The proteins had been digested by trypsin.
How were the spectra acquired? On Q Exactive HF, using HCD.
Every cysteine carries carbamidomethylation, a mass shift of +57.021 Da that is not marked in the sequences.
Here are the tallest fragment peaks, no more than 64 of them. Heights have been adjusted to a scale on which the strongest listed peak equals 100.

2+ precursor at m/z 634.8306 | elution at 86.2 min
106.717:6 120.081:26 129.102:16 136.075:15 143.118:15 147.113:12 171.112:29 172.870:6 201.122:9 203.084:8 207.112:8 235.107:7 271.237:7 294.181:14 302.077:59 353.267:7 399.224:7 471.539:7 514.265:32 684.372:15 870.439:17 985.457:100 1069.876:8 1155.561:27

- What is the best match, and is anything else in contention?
  LGIN(deam)GEGIGYFK
Confidence: 0.99

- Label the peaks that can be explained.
  y1 147.11 | y2 294.18 | y4 514.27 | y6 684.37 | y8 870.44 | y9 985.46 | y11 1155.56 | b2 171.11 | b4 399.22 | y1-H2O 129.10 | a2 143.12 | imm. F 120.08 | imm. Y 136.08

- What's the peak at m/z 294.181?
  The ion at m/z 294.181 is y2, corresponding to the last 2 residues (FK), charge 1+.